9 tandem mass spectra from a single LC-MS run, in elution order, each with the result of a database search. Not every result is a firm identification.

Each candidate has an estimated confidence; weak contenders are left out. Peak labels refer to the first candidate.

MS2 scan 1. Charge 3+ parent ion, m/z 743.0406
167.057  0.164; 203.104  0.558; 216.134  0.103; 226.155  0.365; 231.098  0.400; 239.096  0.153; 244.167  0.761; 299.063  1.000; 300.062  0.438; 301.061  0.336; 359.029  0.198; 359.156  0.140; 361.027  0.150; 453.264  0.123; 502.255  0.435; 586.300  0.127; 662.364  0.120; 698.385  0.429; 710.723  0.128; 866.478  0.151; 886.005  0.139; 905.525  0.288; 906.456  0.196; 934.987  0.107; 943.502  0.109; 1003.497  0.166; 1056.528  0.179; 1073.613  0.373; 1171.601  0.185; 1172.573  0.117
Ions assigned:
  244.17 y2 +PK
  906.46 y7
  1003.50 y8 +P
  502.26 y8(2+)
  1171.60 y10 +PA
  586.30 y10(2+)
  934.99 y16(2+)
  231.10 b2 +TE
  359.16 b3 +Q
  1056.53 b9
  226.16 y2-H2O
  905.53 y8-H3PO4
  453.26 y8-H3PO4(2+)
  1073.61 y10-H3PO4
  886.01 y16-H3PO4(2+)
  943.50 b17-H3PO4(2+)
  203.10 a2
  216.13 internal SK
  698.39 internal PKEQSK
Hits:
* TEQPKEQSKPAPPKQQT[Phospho]PK, 90%
Modified residues: phosphorylation on T17
Formula: C93H156N27O34P
Precursor error: -2.1 ppm
Cleavages seen: 6 of 18
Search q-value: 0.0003
Measured neutral mass: 2226.100 Da

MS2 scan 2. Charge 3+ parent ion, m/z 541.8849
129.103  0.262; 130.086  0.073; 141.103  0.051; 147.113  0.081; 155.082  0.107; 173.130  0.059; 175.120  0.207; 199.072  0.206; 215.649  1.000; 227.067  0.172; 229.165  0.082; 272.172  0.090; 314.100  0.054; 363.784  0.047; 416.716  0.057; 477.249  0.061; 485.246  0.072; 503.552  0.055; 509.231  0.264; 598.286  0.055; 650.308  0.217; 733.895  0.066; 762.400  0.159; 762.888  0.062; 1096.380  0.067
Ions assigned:
  175.12 y1 +R
  215.65 y3(2+) +VR
  416.72 y7(2+)
  485.25 y8(2+) +H
  650.31 y11(2+) +SEN
  227.07 b2-H3PO4
  314.10 b3-H3PO4
  1096.38 b10-H3PO4
  509.23 parent-H3PO4(3+)
Hits:
* [Acetyl]-S[Phospho]DSENHAESDVRR, 98%
Modified residues: acetylation on the N-terminus and phosphorylation on S1
Formula: C59H95N22O30P
Precursor error: +0.4 ppm
Cleavages seen: 5 of 12
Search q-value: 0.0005
Measured neutral mass: 1622.633 Da

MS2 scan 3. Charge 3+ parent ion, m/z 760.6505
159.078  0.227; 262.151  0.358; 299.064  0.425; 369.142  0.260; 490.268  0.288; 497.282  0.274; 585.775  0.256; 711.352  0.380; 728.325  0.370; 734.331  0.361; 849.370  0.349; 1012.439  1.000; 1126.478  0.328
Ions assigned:
  262.15 y2 +SR
  490.27 y4 +VE
  734.33 y6 +ED
  849.37 y7 +D
  1012.44 y8 +Y
  1126.48 y9 +N
  728.33 y12(2+) +SNK
  159.08 b2 +AS
  585.78 b11-H3PO4(2+)
Hits:
* ASIDDRS[Phospho]SNKNYDEDVESR, 40%
* ASIDDRSS[Phospho]NKNYDEDVESR, 40%
* AS[Phospho]IDDRSSNKNYDEDVESR, 5%
These differ only in where the modification sits.
Measured neutral mass: 2278.930 Da

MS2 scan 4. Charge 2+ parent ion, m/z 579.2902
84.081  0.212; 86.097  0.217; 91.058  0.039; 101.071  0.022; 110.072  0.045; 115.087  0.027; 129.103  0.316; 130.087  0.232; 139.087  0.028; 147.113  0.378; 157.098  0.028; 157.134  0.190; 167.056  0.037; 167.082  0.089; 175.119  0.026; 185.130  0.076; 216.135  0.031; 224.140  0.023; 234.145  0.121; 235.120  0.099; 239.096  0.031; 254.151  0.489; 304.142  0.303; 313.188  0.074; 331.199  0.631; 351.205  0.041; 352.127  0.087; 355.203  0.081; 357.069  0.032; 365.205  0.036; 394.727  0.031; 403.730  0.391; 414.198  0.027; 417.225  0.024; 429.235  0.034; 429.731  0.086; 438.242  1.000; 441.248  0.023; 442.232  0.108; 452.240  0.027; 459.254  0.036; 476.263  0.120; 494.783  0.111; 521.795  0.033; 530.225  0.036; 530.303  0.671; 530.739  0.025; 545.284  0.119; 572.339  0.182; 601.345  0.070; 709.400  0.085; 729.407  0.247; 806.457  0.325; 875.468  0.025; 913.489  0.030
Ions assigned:
  147.11 y1 +K
  234.15 y2 +S
  331.20 y3 +P
  459.25 y4 +Q
  572.34 y5 +I
  709.40 y6 +H
  355.20 y6(2+)
  806.46 y7 +P
  403.73 y7(2+)
  185.13 b2 +AL
  352.13 b3 +S[Phospho]
  414.20 b7(2+)
  129.10 y1-H2O
  130.09 y1-NH3
  216.14 y2-H2O
  313.19 y3-H2O
  441.25 y4-H2O
  442.23 y4-NH3
  394.73 y7-H2O(2+)
  875.47 y8-H3PO4
  438.24 y8-H3PO4(2+)
  494.78 y9-H3PO4(2+)
  254.15 b3-H3PO4
  351.21 b4-H3PO4
  601.35 b6-H3PO4
  729.41 b7-H3PO4
  365.21 b7-H3PO4(2+)
  913.49 b9-H3PO4
  157.13 a2
  530.30 parent-H3PO4(2+)
  235.12 internal PH
  476.26 internal PHIQ
  84.08 immonium K-NH3
  86.10 immonium L/I
  101.07 immonium Q
  110.07 immonium H
Hits:
* ALS[Phospho]PHIQPSK, 99%
Modified residues: phosphorylation on S3
Formula: C48H81N14O17P
Precursor error: +1.4 ppm
Cleavages seen: 8 of 9
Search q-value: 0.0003
Measured neutral mass: 1156.566 Da

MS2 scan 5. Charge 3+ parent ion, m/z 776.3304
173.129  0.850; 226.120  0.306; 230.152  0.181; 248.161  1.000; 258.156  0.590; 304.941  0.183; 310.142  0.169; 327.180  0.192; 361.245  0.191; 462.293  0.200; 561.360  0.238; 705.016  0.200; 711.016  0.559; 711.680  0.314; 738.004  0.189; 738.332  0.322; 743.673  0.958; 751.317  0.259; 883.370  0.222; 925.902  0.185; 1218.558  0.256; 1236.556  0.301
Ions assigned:
  248.16 y2 +TK
  361.25 y3 +L
  462.29 y4 +T
  561.36 y5 +V
  1236.56 y12
  258.16 b2 +RT
  230.15 y2-H2O
  1218.56 y12-H2O
  327.18 b3-H3PO4
  751.32 b7-H3PO4
  743.67 parent-H3PO4(3+)
Hits:
* RTS[Phospho]S[Phospho]GSLNKGDSEDGDVTLTK, 30%
* RTS[Phospho]SGS[Phospho]LNKGDSEDGDVTLTK, 20%
* RTS[Phospho]SGSLNKGDS[Phospho]EDGDVTLTK, 10%
* RTSS[Phospho]GS[Phospho]LNKGDSEDGDVTLTK, 10%
* none of these, 30%
These differ only in where the modification sits.
Measured neutral mass: 2325.969 Da

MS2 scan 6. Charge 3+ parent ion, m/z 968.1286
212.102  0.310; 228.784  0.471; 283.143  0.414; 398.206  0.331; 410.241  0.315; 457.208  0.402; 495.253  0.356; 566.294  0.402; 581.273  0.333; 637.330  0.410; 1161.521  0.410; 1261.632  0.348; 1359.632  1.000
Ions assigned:
  1161.52 y10
  581.27 y10(2+)
  1359.63 y12 +PT
  457.21 b5
  1261.63 b15
  410.24 y4-H3PO4
  212.10 internal PN
  283.14 internal APN
  398.21 internal PTAQ
Hits:
* AQDAAPAPASAAPAAPNAPTPTAQQQPS[Phospho]PK, 60%
* none of these, 40%
Measured neutral mass: 2901.364 Da

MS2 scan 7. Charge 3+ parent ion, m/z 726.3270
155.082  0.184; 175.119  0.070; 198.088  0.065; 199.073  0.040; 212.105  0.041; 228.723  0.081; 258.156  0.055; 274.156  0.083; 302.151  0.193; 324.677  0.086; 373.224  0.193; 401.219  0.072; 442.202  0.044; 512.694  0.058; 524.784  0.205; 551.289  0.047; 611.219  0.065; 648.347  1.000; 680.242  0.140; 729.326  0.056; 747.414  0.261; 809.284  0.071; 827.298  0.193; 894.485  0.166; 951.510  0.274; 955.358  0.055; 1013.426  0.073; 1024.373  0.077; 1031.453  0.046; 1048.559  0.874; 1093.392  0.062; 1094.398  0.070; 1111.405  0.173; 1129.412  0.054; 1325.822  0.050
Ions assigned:
  175.12 y1 +R
  551.29 y4 +NYV
  648.35 y5 +P
  324.68 y5(2+)
  747.41 y6 +V
  894.49 y7 +F
  951.51 y8 +G
  1048.56 y9 +P
  524.78 y9(2+)
  258.16 b2 +RT
  611.22 b5 +S[Phospho]DA
  827.30 b7 +SE
  955.36 b8 +Q
  1129.41 b10 +SS
  442.20 b4-H3PO4
  680.24 b6-H2O
  809.28 b7-H2O
  1024.37 b9-H2O
  512.69 b9-H2O(2+)
  1111.41 b10-H2O
  155.08 internal PG
  212.11 internal PN
  302.15 internal PGF
  401.22 internal PGFV
Hits:
* RTS[Phospho]DASEQSSPGFVPNYVR, 90%
* RT[Phospho]SDASEQSSPGFVPNYVR, 10%
These differ only in where the modification sits.
Modified residues: phosphorylation on S3
Formula: C89H138N27O35P
Precursor error: +0.2 ppm
Cleavages seen: 11 of 18
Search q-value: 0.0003
Measured neutral mass: 2175.959 Da

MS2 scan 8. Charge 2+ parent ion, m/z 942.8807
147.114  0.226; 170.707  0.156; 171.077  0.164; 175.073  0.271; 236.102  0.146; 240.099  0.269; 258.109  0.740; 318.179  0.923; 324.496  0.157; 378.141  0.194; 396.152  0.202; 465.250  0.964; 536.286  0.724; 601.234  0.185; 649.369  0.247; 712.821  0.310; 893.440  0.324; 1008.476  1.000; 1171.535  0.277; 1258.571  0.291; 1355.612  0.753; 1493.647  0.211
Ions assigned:
  147.11 y1 +K
  318.18 y3 +GN
  465.25 y4 +F
  536.29 y5 +A
  649.37 y6 +I
  893.44 y8 +ED
  1008.48 y9 +D
  1171.54 y10 +Y
  1258.57 y11 +S
  1355.61 y12 +P
  175.07 b2 +SS
  712.82 y13-H3PO4(2+)
  258.11 b3-H2O
Hits:
* SSTSS[Phospho]PSYDEDIAFGNK, 85%
* SST[Phospho]SSPSYDEDIAFGNK, 5%
These differ only in where the modification sits.
Modified residues: phosphorylation on S5
Formula: C76H114N19O35P
Precursor error: +0.3 ppm
Cleavages seen: 11 of 16
Measured neutral mass: 1883.747 Da

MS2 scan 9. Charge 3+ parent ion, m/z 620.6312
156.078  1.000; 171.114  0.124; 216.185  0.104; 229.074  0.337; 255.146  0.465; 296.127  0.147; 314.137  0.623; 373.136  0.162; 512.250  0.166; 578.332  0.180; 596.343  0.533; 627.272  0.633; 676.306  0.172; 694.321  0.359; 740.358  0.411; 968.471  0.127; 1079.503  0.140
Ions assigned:
  156.08 y1 +H
  255.15 y2 +V
  512.25 y4 +QE
  627.27 y5 +D
  314.14 y5(2+)
  740.36 y6 +L
  968.47 y8 +DL
  694.32 b6
  596.34 b6-H3PO4
  676.31 b6-H2O
  373.14 internal DQE
Hits:
* KS[Phospho]PTTVPTDLLDQEVH, 75%
* KSPT[Phospho]TVPTDLLDQEVH, 10%
These differ only in where the modification sits.
Measured neutral mass: 1858.872 Da

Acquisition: Sample origin: Caenorhabditis elegans. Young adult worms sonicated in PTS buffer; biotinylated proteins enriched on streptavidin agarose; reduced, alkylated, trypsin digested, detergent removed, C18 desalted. Sample details: material: whole animals, neuronal proteins labelled by TurboID; genotype: pan-neuronal pkc-1(A160E) gain of function; pan-neuronal TurboID; time: young adult; extract: streptavidin-enriched proteins, phosphopeptides. For digestion, trypsin was used. Fragmentation: HCD; instrument: Q Exactive HF.